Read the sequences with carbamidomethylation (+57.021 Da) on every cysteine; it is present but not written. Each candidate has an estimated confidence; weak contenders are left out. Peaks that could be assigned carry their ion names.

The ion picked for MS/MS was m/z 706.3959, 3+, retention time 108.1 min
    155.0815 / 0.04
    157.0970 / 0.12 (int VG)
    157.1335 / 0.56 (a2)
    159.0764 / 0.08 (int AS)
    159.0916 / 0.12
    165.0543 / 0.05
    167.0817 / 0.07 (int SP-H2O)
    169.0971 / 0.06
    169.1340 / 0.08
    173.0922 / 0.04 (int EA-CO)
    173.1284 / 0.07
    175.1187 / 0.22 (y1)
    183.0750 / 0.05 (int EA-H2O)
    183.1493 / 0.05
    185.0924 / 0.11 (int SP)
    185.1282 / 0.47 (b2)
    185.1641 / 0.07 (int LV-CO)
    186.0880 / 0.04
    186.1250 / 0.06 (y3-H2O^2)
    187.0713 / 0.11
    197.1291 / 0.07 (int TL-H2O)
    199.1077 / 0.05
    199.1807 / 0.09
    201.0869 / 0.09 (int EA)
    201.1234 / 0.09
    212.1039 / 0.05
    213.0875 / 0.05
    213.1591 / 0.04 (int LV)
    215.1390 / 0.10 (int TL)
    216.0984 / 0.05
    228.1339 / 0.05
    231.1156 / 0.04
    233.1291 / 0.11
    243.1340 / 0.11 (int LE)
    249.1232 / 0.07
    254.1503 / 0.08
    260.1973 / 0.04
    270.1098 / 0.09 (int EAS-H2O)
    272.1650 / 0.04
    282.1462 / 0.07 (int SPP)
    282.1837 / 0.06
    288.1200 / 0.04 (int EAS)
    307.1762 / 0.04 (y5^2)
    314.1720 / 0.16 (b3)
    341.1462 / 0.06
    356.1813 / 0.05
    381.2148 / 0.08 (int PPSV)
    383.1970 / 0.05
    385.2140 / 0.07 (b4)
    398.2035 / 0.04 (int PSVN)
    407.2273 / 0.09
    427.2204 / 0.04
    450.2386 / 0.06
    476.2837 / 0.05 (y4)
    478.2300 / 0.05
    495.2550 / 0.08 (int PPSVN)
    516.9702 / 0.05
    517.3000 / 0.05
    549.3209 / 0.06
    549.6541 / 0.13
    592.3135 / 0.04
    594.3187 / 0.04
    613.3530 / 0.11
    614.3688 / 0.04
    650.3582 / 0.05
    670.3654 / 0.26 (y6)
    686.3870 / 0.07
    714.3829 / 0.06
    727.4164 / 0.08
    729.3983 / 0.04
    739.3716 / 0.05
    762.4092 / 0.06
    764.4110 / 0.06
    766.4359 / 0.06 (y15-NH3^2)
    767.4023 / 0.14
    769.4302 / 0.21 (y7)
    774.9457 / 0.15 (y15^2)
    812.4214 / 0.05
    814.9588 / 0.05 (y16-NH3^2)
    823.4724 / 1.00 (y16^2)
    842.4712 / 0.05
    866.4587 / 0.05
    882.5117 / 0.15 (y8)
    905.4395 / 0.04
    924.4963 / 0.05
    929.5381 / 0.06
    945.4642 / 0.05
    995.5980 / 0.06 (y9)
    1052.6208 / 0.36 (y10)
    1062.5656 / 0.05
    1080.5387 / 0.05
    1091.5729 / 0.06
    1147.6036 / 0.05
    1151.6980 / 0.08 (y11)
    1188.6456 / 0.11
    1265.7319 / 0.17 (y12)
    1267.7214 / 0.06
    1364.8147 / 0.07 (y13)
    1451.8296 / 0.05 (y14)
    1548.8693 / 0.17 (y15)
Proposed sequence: ALEASPPSVNVGLLVGHSTLR (confidence 99%)
Error: +0.9 ppm; Backbone bonds with an ion: 17 of 20; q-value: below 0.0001; Protein match: N-acyl-D-amino-acid deacylase (Rmet_4439, Q1LEX2)

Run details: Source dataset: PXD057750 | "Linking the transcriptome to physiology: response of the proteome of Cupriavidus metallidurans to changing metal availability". In terms of species, the sample is from Cupriavidus metallidurans CH34. Peptides were produced with trypsin as the protease. Instrument: Orbitrap Exploris 480, HCD.